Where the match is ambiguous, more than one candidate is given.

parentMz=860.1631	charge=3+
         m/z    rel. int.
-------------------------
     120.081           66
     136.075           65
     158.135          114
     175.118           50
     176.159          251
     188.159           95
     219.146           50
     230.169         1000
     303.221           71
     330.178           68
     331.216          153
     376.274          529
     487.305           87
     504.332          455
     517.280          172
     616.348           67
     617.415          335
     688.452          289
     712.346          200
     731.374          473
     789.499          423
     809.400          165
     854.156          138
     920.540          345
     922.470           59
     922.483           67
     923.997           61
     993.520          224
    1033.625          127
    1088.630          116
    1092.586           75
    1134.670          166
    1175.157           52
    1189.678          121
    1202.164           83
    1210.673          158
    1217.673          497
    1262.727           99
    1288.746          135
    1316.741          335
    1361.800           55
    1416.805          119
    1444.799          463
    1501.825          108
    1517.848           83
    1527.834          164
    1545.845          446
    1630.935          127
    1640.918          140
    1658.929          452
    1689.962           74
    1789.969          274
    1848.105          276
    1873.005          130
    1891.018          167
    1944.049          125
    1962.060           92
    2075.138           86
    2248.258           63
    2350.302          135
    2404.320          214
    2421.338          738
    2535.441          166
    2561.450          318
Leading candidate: (tmt)-TGEVDK(tmt)EVQTLMTALQK(tmt)
Confidence: very high, 99%
Chemical formula: C104[13C]12H199N24[15N]3O35S
Calculated monoisotopic mass: 2577.4656 Da
Error: +0.7 ppm
Protein: Nicastrin (NEMVEDRAFT_v1g244413, A7SD25)
Protein positions: 393-409
Organism: Nematostella vectensis
Precursor neutral mass: 2577.467 Da
Order not fixed by the main ion series: G2-E3
Peak identities: 230.17 [cleaved tag]; 303.22 [a1]; 331.22 [b1]; 376.27 [y1]; 487.31 [y2-NH3]; 504.33 [y2]; 517.28 [b3]; 616.35 [b4]; 617.42 [y3]; 688.45 [y4]; 731.37 [b5]; 789.50 [y5]; 854.16 [p-H2O+++]; 920.54 [y6]; 1033.63 [y7]; 1088.63 [b6]; 1134.67 [y8]; 1189.68 [a7]; 1217.67 [b7]; 1262.73 [y9]; 1288.75 [a8]; 1316.74 [b8]; 1361.80 [y10]; 1416.81 [a9]; 1444.80 [b9]; 1517.85 [a10]; 1527.83 [b10-H2O]; 1545.85 [b10]; 1630.94 [a11]; 1640.92 [b11-H2O]; 1658.93 [b11]; 1789.97 [b12]; 1848.11 [y12]; 1873.01 [b13-H2O]; 1891.02 [b13]; 1944.05 [b14-H2O]; 1962.06 [b14]; 2075.14 [b15]; 2248.26 [y16]

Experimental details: The sample material stems from Nematostella vectensis. Experimental condition: material: decellularized mesoglea (extracellular matrix). The proteins had been digested by trypsin. The data come from Q Exactive.